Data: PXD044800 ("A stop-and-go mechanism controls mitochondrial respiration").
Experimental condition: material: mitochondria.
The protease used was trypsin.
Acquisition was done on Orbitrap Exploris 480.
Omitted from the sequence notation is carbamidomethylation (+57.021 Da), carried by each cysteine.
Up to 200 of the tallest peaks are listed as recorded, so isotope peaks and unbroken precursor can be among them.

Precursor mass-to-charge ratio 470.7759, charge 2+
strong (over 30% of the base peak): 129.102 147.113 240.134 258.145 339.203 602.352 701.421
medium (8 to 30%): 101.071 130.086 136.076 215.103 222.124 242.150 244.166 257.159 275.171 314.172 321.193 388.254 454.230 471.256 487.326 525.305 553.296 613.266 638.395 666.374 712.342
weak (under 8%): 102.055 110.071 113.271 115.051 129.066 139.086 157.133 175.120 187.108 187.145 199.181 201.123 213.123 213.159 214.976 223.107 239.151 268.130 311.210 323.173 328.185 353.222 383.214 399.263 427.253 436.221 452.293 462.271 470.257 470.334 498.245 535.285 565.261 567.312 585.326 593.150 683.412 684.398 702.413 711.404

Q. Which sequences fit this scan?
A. {"[-17.0265]-QKVDVIQK": 0.99}

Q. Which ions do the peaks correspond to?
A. 129.102 (y1-H2O), 240.134 (b2), 602.352 (y5), 147.113 (y1), 701.421 (y6), 258.145 (y2-NH3), 339.203 (b3), 454.230 (b4), 553.296 (b5), 388.254 (y3), 130.086 (y1-NH3), 275.171 (y2), 244.166 (y4++), 257.159 (y2-H2O), 487.326 (y4), 525.305 (a5), 101.071 (imm(Q)), 321.193 (b3-H2O), 242.150 (internal IQ), 314.172 (internal VDV), 222.124 (b2-H2O), 215.103 (internal VD), 223.107 (b2-NH3), 427.253 (internal VDVI), 535.285 (b5-H2O), 328.185 (internal DVI), 311.210 (a3), 436.221 (b4-H2O), 684.398 (y6-NH3), 585.326 (y5-NH3), 213.159 (internal VI), 683.412 (y6-H2O), 187.108 (internal VD-CO)